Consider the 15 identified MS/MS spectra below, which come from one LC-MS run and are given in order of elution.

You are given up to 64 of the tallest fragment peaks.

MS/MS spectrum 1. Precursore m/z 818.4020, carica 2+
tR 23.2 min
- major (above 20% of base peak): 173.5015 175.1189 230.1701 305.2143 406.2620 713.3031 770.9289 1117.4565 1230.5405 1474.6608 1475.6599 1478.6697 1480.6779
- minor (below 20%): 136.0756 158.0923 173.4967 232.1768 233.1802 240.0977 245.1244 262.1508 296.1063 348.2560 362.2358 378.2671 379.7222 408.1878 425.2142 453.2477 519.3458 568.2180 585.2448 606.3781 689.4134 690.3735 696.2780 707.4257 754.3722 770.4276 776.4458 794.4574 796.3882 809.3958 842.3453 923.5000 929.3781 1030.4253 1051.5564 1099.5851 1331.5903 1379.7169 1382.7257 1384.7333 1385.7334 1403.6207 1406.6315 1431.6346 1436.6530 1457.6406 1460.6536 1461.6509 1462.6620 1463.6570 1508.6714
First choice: (tmtpro)-TLSTSEQC(cam)YSR (confidence 0.99)
Modifications: a TMTpro tag on the N-terminus and carbamidomethylation on C8 | Molecular formula: C61[13C]7H111N17[15N]2O25S | Intensity explained: 38% | Backbone bonds with an ion: 10 of 10
What each peak is: 136.0756 imm. Y, 158.0923 y_1-NH3, 175.1189 y_1, 245.1244 y_2-NH3, 262.1508 y_2, 305.2143 tag ion, 378.2671 a_1, 406.2620 b_1, 408.1878 y_3-NH3, 425.2142 y_3, 519.3458 b_2, 568.2180 y_4-NH3, 585.2448 y_4, 606.3781 b_3, 689.4134 b_4-H2O, 696.2780 y_5-NH3, 707.4257 b_4, 713.3031 y_5, 776.4458 b_5-H2O, 794.4574 b_5, 809.3958 p-H2O++, 842.3453 y_6, 923.5000 b_6, 929.3781 y_7, 1030.4253 y_8, 1051.5564 b_7, 1117.4565 y_9, 1230.5405 y_10

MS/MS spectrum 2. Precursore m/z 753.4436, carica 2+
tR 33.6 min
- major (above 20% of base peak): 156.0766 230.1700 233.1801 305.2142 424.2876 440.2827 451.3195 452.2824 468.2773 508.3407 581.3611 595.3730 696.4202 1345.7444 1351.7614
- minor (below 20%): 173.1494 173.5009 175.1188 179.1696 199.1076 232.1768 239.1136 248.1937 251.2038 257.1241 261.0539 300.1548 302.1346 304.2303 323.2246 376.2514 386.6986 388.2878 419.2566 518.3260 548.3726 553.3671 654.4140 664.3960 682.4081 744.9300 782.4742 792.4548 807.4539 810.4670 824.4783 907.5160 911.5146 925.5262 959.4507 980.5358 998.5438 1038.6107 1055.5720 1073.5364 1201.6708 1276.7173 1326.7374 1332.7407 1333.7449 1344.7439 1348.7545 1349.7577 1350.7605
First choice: (tmtpro)-YLTQTSGK(tmtpro) (confidence 0.99)
Modifications: a TMTpro tag on the N-terminus and a TMTpro tag on K8 | Molecular formula: C55[13C]14H114N12[15N]4O20 | Intensity explained: 45% | Backbone bonds with an ion: 7 of 7 | From protein: Glutathione peroxidase (Gpx7, A0A8I6ARN0)
What each peak is: 305.2142 tag ion, 440.2827 a_1, 451.3195 y_1, 468.2773 b_1, 508.3407 y_2, 553.3671 a_2, 581.3611 b_2, 595.3730 y_3, 654.4140 a_3, 664.3960 b_3-H2O, 682.4081 b_3, 696.4202 y_4, 744.9300 p-NH3++, 782.4742 a_4, 792.4548 b_4-H2O, 807.4539 y_5-NH3, 810.4670 b_4, 824.4783 y_5, 907.5160 y_6-H2O, 911.5146 b_5, 925.5262 y_6, 980.5358 b_6-H2O, 998.5438 b_6, 1038.6107 y_7, 1055.5720 b_7

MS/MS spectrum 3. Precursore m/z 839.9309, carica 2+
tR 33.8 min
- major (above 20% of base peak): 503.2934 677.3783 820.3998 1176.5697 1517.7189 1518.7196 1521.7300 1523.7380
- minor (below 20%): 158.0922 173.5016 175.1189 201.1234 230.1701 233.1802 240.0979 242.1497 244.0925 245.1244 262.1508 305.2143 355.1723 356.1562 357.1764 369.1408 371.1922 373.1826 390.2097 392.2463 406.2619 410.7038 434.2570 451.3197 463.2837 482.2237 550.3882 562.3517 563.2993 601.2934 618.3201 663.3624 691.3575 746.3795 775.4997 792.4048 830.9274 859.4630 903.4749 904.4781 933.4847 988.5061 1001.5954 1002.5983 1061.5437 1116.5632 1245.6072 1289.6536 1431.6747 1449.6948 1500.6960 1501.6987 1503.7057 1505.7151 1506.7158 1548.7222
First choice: (tmtpro)-EEQELQDIQSR (confidence 0.99)
Modifications: a TMTpro tag on the N-terminus | Molecular formula: C63[13C]7H116N18[15N]2O27 | Intensity explained: 52% | Backbone bonds with an ion: 10 of 10
What each peak is: 158.0922 y_1-NH3, 175.1189 y_1, 242.1497 int LQ, 244.0925 int QD, 245.1244 y_2-NH3, 262.1508 y_2, 305.2143 tag ion, 357.1764 int LQD, 371.1922 int QEL, 373.1826 y_3-NH3, 390.2097 y_3, 406.2619 a_1, 434.2570 b_1, 503.2934 y_4, 563.2993 b_2, 601.2934 y_5-NH3, 618.3201 y_5, 663.3624 a_3, 691.3575 b_3, 746.3795 y_6, 792.4048 a_4, 820.3998 b_4, 830.9274 p-H2O++, 859.4630 y_7, 933.4847 b_5, 988.5061 y_8, 1061.5437 b_6, 1116.5632 y_9, 1176.5697 b_7, 1245.6072 y_10, 1289.6536 b_8

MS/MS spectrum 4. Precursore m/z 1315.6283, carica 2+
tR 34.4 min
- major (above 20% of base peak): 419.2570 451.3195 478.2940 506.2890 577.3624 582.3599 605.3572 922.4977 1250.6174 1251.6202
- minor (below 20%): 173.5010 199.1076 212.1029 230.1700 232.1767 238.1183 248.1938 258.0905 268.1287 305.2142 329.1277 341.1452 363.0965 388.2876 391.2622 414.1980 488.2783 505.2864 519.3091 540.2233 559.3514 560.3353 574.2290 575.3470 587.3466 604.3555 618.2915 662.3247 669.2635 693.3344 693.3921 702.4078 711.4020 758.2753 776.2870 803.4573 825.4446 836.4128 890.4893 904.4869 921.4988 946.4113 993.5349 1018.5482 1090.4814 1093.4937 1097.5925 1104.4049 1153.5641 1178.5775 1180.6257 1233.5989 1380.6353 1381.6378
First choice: (tmtpro)-NSVPTSQC(cam)SDPC(cam)APNEMK(tmtpro) (confidence 0.99)
Modifications: a TMTpro tag on the N-terminus, carbamidomethylation on C8, carbamidomethylation on C12 and a TMTpro tag on K18 | Molecular formula: C95[13C]14H178N26[15N]4O38S3 | Intensity explained: 83% | Backbone bonds with an ion: 16 of 17 | From protein: Metabotropic glutamate receptor 3 (Grm3, P31422)
What each peak is: 199.1076 int PT, 212.1029 int PN, 258.0905 int PC(cam), 305.2142 tag ion, 329.1277 int PC(cam)A, 341.1452 int PNE, 363.0965 int C(cam)SD, 391.2622 a_1, 414.1980 int PTSQ, 419.2570 b_1, 451.3195 y_1, 478.2940 a_2, 488.2783 b_2-H2O, 506.2890 b_2, 540.2233 int PC(cam)APN, 574.2290 int PTSQC(cam), 577.3624 a_3, 582.3599 y_2, 587.3466 b_3-H2O, 605.3572 b_3, 669.2635 int PC(cam)APNE, 693.3921 y_3-H2O, 702.4078 b_4, 711.4020 y_3, 803.4573 b_5, 825.4446 y_4, 890.4893 b_6, 904.4869 y_5-H2O, 922.4977 y_5, 993.5349 y_6, 1018.5482 b_7, 1153.5641 y_7, 1178.5775 b_8, 1233.5989 y_8-NH3, 1250.6174 y_8, 1251.6202 y_8 iso1, 1380.6353 b_10, 1381.6378 b_10 iso1

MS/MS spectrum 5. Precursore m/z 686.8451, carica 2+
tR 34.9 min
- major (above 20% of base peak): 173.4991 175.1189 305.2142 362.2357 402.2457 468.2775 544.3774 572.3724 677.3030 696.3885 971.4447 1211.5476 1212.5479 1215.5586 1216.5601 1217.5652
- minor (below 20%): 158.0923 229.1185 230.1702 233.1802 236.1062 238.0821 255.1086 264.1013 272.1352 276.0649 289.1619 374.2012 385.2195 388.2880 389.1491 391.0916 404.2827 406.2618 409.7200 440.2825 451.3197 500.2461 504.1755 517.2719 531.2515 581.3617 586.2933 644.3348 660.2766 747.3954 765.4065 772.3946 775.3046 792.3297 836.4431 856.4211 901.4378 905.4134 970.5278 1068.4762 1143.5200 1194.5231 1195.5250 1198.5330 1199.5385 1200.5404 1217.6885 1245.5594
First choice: (tmtpro)-YIDC(cam)DLNR (confidence 0.99)
Modifications: a TMTpro tag on the N-terminus and carbamidomethylation on C4 | Molecular formula: C52[13C]7H94N14[15N]2O19S | Intensity explained: 51% | Backbone bonds with an ion: 7 of 7 | From protein: Aspartoacylase (Aspa, Q9R1T5)
What each peak is: 158.0923 y_1-NH3, 175.1189 y_1, 229.1185 int ID, 272.1352 y_2-NH3, 276.0649 int DC(cam), 289.1619 y_2, 305.2142 tag ion, 385.2195 y_3-NH3, 389.1491 int IDC(cam), 391.0916 int DC(cam)D, 402.2457 y_3, 440.2825 a_1, 468.2775 b_1, 500.2461 y_4-NH3, 504.1755 int IDC(cam)D, 517.2719 y_4, 581.3617 b_2, 660.2766 y_5-NH3, 677.3030 y_5, 696.3885 b_3, 775.3046 y_6-NH3, 792.3297 y_6, 856.4211 b_4, 905.4134 y_7, 971.4447 b_5

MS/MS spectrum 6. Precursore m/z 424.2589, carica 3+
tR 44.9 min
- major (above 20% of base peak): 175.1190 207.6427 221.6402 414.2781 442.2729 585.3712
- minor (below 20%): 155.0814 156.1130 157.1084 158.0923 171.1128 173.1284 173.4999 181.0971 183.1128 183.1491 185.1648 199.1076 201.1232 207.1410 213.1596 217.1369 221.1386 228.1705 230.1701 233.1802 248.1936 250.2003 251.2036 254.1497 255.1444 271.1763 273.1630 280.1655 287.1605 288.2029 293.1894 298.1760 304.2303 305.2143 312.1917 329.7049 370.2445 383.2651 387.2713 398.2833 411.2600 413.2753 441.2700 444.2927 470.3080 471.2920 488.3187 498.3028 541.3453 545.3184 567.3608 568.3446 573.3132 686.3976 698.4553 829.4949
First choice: (tmtpro)-HMLPTVLR (confidence 0.99)
Modifications: a TMTpro tag on the N-terminus | Molecular formula: C51[13C]7H100N14[15N]2O13S | Intensity explained: 81% | Backbone bonds with an ion: 7 of 7
What each peak is: 157.1084 y_1-H2O, 158.0923 y_1-NH3, 171.1128 int PT-CO, 173.1284 int TV-CO, 175.1190 y_1, 181.0971 int PT-H2O, 183.1128 int TV-H2O, 185.1648 int VL-CO, 199.1076 int PT, 201.1232 int TV, 213.1596 int VL, 221.6402 b_1++, 271.1763 y_2-NH3, 280.1655 int PTV-H2O, 287.1605 b_2++, 288.2029 y_2, 293.1894 y_5++, 298.1760 int PTV, 305.2143 tag ion, 312.1917 int LPT, 370.2445 y_3-NH3, 387.2713 y_3, 411.2600 int LPTV, 414.2781 a_1, 442.2729 b_1, 470.3080 y_4-H2O, 471.2920 y_4-NH3, 488.3187 y_4, 545.3184 a_2, 567.3608 y_5-H2O, 568.3446 y_5-NH3, 573.3132 b_2, 585.3712 y_5, 686.3976 b_3, 698.4553 y_6, 829.4949 y_7

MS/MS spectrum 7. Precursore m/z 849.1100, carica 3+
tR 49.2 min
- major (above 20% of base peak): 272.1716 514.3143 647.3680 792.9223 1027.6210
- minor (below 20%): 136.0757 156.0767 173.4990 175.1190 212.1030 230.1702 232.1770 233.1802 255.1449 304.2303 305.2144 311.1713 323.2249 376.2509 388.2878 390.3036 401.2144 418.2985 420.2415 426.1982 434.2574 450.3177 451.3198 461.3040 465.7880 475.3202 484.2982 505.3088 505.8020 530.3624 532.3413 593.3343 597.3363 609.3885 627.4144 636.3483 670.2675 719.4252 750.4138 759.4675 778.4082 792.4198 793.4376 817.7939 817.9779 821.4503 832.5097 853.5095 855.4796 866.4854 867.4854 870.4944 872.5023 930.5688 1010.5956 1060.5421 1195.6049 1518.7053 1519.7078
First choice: (tmtpro)-LGGDMAPNVDEDPPK(tmtpro)PER (confidence 0.98)
Modifications: a TMTpro tag on the N-terminus and a TMTpro tag on K15 | Molecular formula: C97[13C]14H179N25[15N]4O36S | Intensity explained: 60% | Backbone bonds with an ion: 11 of 17
What each peak is: 175.1190 y_1, 212.1030 int PN, 305.2144 tag ion, 311.1713 int PNV, 390.3036 a_1, 401.2144 y_3, 418.2985 b_1, 426.1982 int PNVD, 465.7880 y_5++, 475.3202 b_2, 505.3088 y_6-H2O++, 505.8020 y_6-NH3++, 514.3143 y_6++, 530.3624 int PK(tmtpro), 532.3413 b_3, 627.4144 int PPK(tmtpro), 636.3483 y_8++, 647.3680 b_4, 670.2675 int PNVDED, 750.4138 a_5, 778.4082 b_5, 853.5095 int PPK(tmtpro)PE, 930.5688 y_5, 1010.5956 y_6-NH3, 1027.6210 y_6, 1060.5421 b_8, 1518.7053 b_12, 1519.7078 b_12 iso1

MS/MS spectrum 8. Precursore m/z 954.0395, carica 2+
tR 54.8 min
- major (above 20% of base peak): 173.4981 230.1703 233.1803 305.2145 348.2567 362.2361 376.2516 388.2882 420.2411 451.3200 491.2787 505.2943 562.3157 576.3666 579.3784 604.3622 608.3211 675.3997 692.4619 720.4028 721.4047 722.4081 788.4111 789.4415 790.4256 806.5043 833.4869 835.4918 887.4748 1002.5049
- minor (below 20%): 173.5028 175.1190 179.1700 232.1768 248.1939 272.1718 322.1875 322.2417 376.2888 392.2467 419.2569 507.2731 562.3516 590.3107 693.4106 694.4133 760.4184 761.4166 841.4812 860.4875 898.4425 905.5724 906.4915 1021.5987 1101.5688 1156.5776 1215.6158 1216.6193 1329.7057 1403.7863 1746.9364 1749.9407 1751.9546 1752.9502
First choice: (tmtpro)-AEGPEVDVNLQK(tmtpro) (confidence 0.99)
Modifications: a TMTpro tag on the N-terminus and a TMTpro tag on K12 | Molecular formula: C71[13C]14H141N17[15N]4O27 | Intensity explained: 37% | Backbone bonds with an ion: 10 of 11 | From protein: AHNAK nucleoprotein (Ahnak, A0ABK0LFP9)
What each peak is: 305.2145 tag ion, 348.2567 a_1, 376.2516 b_1, 451.3200 y_1, 505.2943 b_2, 562.3157 b_3, 562.3516 y_2-NH3, 579.3784 y_2, 692.4619 y_3, 760.4184 a_5, 788.4111 b_5, 806.5043 y_4, 887.4748 b_6, 905.5724 y_5, 1002.5049 b_7, 1101.5688 b_8, 1215.6158 b_9, 1216.6193 b_9 iso1

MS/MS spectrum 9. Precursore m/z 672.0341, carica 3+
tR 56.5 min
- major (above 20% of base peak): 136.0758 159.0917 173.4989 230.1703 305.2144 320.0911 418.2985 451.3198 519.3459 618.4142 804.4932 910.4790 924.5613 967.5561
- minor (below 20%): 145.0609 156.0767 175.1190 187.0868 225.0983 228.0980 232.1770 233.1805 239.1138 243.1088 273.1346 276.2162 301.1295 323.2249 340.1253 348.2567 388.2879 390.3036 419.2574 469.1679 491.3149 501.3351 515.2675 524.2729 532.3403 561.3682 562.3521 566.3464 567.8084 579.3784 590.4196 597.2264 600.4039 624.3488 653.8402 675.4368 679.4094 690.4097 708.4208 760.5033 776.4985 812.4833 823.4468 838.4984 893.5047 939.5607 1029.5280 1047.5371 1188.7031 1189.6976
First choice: (tmtpro)-LTVWYHSDEQK(tmtpro) (confidence 0.99)
Modifications: a TMTpro tag on the N-terminus and a TMTpro tag on K11 | Molecular formula: C80[13C]14H142N18[15N]4O26 | Intensity explained: 70% | Backbone bonds with an ion: 10 of 10 | From protein: Extended synaptotagmin-1 (Esyt1, Q9Z1X1)
What each peak is: 136.0758 imm. Y, 159.0917 imm. W, 225.0983 int HS, 273.1346 int YH-CO, 301.1295 int YH, 305.2144 tag ion, 340.1253 int HSD, 390.3036 a_1, 418.2985 b_1, 451.3198 y_1, 469.1679 int HSDE, 501.3351 b_2-H2O, 515.2675 y_6-H2O++, 519.3459 b_2, 524.2729 y_6++, 561.3682 y_2-H2O, 562.3521 y_2-NH3, 579.3784 y_2, 590.4196 a_3, 600.4039 b_3-H2O, 618.4142 b_3, 653.8402 b_8++, 690.4097 y_3-H2O, 708.4208 y_3, 776.4985 a_4, 804.4932 b_4, 823.4468 y_4, 910.4790 y_5, 939.5607 a_5, 967.5561 b_5, 1029.5280 y_6-H2O, 1047.5371 y_6

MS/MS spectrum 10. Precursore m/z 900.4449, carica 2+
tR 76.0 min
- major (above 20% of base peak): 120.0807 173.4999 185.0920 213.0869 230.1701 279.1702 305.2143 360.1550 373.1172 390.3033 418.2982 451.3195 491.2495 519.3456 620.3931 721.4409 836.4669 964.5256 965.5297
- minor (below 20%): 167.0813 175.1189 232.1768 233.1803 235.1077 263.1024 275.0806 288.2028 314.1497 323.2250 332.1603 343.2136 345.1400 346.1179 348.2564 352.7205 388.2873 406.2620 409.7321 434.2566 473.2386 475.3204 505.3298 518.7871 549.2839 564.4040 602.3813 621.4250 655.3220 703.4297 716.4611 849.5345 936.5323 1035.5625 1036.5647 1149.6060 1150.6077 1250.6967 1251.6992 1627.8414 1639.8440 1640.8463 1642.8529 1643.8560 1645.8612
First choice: (tmtpro)-ITTTDQANC(cam)PDFL (confidence 0.99)
Modifications: a TMTpro tag on the N-terminus and carbamidomethylation on C9 | Molecular formula: C71[13C]7H123N17[15N]2O27S | Intensity explained: 50% | Backbone bonds with an ion: 10 of 12 | From protein: Apolipoprotein D (Apod, A6IRW7)
What each peak is: 120.0807 imm. F, 279.1702 y_2, 305.2143 tag ion, 345.1400 int TDQ, 346.1179 int ANC(cam), 360.1550 int PDF, 373.1172 int C(cam)PD, 390.3033 a_1, 418.2982 b_1, 473.2386 y_4-H2O, 491.2495 y_4, 519.3456 b_2, 602.3813 b_3-H2O, 620.3931 b_3, 703.4297 b_4-H2O, 721.4409 b_4, 836.4669 b_5, 936.5323 a_6, 964.5256 b_6, 965.5297 b_6 iso1, 1035.5625 b_7, 1036.5647 b_7 iso1, 1149.6060 b_8, 1150.6077 b_8 iso1

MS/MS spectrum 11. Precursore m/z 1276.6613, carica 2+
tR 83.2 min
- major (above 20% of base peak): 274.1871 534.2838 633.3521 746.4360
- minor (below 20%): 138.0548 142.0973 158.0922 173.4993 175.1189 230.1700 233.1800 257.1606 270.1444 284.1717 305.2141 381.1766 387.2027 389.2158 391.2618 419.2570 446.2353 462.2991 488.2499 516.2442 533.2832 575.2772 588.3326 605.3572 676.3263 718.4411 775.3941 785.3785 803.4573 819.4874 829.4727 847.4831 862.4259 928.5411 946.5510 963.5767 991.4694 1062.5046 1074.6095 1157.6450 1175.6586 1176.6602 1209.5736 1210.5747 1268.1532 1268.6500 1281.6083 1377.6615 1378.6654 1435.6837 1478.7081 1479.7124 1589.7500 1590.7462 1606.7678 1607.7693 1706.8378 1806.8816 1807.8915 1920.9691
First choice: (tmtpro)-NDVITVQTPAFAESVTEGDVR (confidence 0.99)
Modifications: a TMTpro tag on the N-terminus | Molecular formula: C104[13C]7H179N27[15N]2O39 | Intensity explained: 87% | Backbone bonds with an ion: 19 of 20 | From protein: Dihydrolipoyllysine-residue succinyltransferase component of 2-oxoglutarate dehydrogenase complex, mitochondrial (Dlst, Q01205)
What each peak is: 158.0922 y_1-NH3, 175.1189 y_1, 257.1606 y_2-NH3, 270.1444 int TPA, 274.1871 y_2, 305.2141 tag ion, 387.2027 int PAFA, 389.2158 y_3, 391.2618 a_1, 419.2570 b_1, 446.2353 y_4, 516.2442 int PAFAE, 534.2838 b_2, 575.2772 y_5, 605.3572 a_3, 633.3521 b_3, 676.3263 y_6, 718.4411 a_4, 746.4360 b_4, 775.3941 y_7, 819.4874 a_5, 829.4727 b_5-H2O, 847.4831 b_5, 862.4259 y_8, 928.5411 b_6-H2O, 946.5510 b_6, 991.4694 y_9, 1062.5046 y_10, 1074.6095 b_7, 1157.6450 b_8-H2O, 1175.6586 b_8, 1176.6602 b_8 iso1, 1209.5736 y_11, 1210.5747 y_11 iso1, 1268.1532 p-NH3++, 1268.6500 p-NH3++ iso1, 1377.6615 y_13, 1378.6654 y_13 iso1, 1478.7081 y_14, 1589.7500 y_15-NH3, 1590.7462 y_15-NH3 iso1, 1606.7678 y_15, 1607.7693 y_15 iso1, 1806.8816 y_17

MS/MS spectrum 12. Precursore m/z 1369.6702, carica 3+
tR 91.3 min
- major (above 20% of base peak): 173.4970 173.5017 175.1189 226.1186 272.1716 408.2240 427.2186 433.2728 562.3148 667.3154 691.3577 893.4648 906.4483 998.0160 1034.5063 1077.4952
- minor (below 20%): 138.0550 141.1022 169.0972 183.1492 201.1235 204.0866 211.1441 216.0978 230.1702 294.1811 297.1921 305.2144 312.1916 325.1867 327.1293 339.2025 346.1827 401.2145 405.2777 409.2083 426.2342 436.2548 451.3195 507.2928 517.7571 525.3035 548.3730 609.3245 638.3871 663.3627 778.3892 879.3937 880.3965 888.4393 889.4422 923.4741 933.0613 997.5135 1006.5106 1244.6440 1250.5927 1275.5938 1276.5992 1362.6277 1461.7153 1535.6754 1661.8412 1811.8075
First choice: (tmtpro)-QEESQQPLTDLSPAGVTVLGAFGDSPTPTPDHEEPR (confidence 0.90)
Modifications: a TMTpro tag on the N-terminus | Molecular formula: C171[13C]7H277N45[15N]2O64 | Intensity explained: 65% | Backbone bonds with an ion: 15 of 35 | From protein: PILR alpha-associated neural protein (Pianp, Q5U2P6)
What each peak is: 141.1022 int PA-CO, 169.0972 int PA, 175.1189 y_1, 183.1492 int PL-CO, 201.1235 int LS, 211.1441 int PL, 216.0978 int SQ, 226.1186 int QP, 272.1716 y_2, 294.1811 int PLT-H2O, 305.2144 tag ion, 312.1916 int PLT, 325.1867 int PAGV, 339.2025 int QPL, 401.2145 y_3, 405.2777 a_1, 426.2342 int PAGVT, 427.2186 int PLTD, 433.2728 b_1, 525.3035 int PAGVTV, 562.3148 b_2, 663.3627 a_3, 667.3154 y_5, 691.3577 b_3, 778.3892 b_4, 879.3937 y_7, 880.3965 y_7 iso1, 888.4393 b_5-H2O, 906.4483 b_5, 1006.5106 a_6, 1034.5063 b_6, 1077.4952 y_9, 1244.6440 b_8, 1275.5938 y_11, 1276.5992 y_11 iso1, 1362.6277 y_12

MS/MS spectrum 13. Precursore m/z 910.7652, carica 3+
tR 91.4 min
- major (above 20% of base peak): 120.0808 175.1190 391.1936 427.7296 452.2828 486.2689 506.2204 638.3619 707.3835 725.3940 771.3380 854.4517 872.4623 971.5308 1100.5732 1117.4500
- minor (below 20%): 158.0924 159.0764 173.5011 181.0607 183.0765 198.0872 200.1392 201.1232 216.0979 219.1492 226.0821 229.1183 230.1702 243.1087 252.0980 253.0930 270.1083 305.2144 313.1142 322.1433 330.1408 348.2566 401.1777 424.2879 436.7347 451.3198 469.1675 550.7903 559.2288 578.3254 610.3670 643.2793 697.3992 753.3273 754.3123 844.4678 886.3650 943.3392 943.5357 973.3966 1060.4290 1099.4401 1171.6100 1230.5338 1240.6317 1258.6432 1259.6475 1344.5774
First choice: (tmtpro)-FWSFVEASQNIGSSDQHDTDR (confidence 0.99)
Modifications: a TMTpro tag on the N-terminus | Molecular formula: C112[13C]7H173N31[15N]2O41 | Intensity explained: 85% | Backbone bonds with an ion: 19 of 20
What each peak is: 120.0808 imm. F, 158.0924 y_1-NH3, 159.0764 int AS, 175.1190 y_1, 198.0872 int SQ-H2O, 201.1232 int VE-CO, 216.0979 int SQ, 229.1183 int VE, 243.1087 int QN, 253.0930 int HD, 305.2144 tag ion, 322.1433 y_5++, 330.1408 int SQN, 391.1936 y_3, 401.1777 int ASQN, 424.2879 a_1, 452.2828 b_1, 469.1675 int HDTD, 506.2204 y_4, 559.2288 y_10++, 610.3670 a_2, 638.3619 b_2, 643.2793 y_5, 697.3992 a_3, 707.3835 b_3-H2O, 725.3940 b_3, 753.3273 y_6-H2O, 754.3123 y_6-NH3, 771.3380 y_6, 844.4678 a_4, 854.4517 b_4-H2O, 872.4623 b_4, 886.3650 y_7, 943.5357 a_5, 971.5308 b_5, 973.3966 y_8, 1060.4290 y_9, 1099.4401 y_10-H2O, 1100.5732 b_6, 1117.4500 y_10, 1171.6100 b_7, 1230.5338 y_11, 1240.6317 b_8-H2O, 1258.6432 b_8, 1259.6475 b_8 iso1, 1344.5774 y_12

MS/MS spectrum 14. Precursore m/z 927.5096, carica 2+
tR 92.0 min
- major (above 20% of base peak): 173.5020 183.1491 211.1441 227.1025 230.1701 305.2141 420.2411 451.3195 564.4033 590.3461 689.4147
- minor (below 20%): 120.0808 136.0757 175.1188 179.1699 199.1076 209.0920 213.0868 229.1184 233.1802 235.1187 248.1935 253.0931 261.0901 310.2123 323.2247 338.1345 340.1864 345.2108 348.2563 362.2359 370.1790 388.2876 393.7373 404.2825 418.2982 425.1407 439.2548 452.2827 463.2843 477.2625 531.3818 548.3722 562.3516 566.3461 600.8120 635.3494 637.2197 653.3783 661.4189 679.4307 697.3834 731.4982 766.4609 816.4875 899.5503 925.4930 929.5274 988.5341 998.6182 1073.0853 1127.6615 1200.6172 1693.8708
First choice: (tmtpro)-GTSFLDYLSDK(tmtpro) (confidence 0.99)
Modifications: a TMTpro tag on the N-terminus and a TMTpro tag on K11 | Molecular formula: C72[13C]14H134N14[15N]4O26 | Intensity explained: 19% | Backbone bonds with an ion: 8 of 10 | From protein: Similar to CG31653-PA, isoform CRA_a (Bltp3b, A6IFS5)
What each peak is: 120.0808 imm. F, 136.0757 imm. Y, 305.2141 tag ion, 362.2359 b_1, 451.3195 y_1, 463.2843 b_2, 566.3461 y_2, 653.3783 y_3, 697.3834 b_4, 766.4609 y_4, 925.4930 b_6, 929.5274 y_5

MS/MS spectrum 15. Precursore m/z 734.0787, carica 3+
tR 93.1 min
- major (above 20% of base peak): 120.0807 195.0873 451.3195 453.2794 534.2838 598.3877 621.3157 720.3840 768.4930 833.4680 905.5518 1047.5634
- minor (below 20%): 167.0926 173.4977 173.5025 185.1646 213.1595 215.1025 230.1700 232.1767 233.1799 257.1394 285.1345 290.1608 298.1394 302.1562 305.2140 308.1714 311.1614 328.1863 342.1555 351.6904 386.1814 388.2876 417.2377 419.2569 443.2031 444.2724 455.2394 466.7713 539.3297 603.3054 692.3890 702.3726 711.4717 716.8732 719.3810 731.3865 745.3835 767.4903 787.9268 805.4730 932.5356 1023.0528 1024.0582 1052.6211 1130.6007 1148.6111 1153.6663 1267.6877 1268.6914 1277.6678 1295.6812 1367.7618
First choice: (tmtpro)-NDSVIVDTFHGLFK(tmtpro) (confidence 0.99)
Modifications: a TMTpro tag on the N-terminus and a TMTpro tag on K14 | Molecular formula: C89[13C]14H160N20[15N]4O28 | Intensity explained: 85% | Backbone bonds with an ion: 13 of 13
What each peak is: 120.0807 imm. F, 167.0926 int HG-CO, 185.1646 int VI-CO, 195.0873 int HG, 213.1595 int VI, 215.1025 int VD, 257.1394 int FH-CO, 285.1345 int FH, 305.2140 tag ion, 308.1714 int HGL, 328.1863 int IVD, 342.1555 int FHG, 386.1814 int TFH, 419.2569 b_1, 443.2031 int TFHG, 451.3195 y_1, 453.2794 y_5++, 455.2394 int FHGL, 534.2838 b_2, 598.3877 y_2, 603.3054 b_3-H2O, 621.3157 b_3, 692.3890 a_4, 702.3726 b_4-H2O, 711.4717 y_3, 716.8732 b_10++, 720.3840 b_4, 745.3835 b_11++, 768.4930 y_4, 805.4730 a_5, 833.4680 b_5, 905.5518 y_5, 932.5356 b_6, 1047.5634 b_7, 1052.6211 y_6, 1130.6007 b_8-H2O, 1148.6111 b_8, 1153.6663 y_7, 1267.6877 a_9, 1268.6914 y_8, 1277.6678 b_9-H2O, 1295.6812 b_9, 1367.7618 y_9

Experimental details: Sample: Rattus norvegicus. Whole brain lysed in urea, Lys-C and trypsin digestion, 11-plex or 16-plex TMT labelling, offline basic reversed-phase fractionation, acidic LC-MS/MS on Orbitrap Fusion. Experimental condition: material: whole brain. Protease used: trypsin. The mass spectrometer used was Orbitrap Fusion, with HCD as the fragmentation method.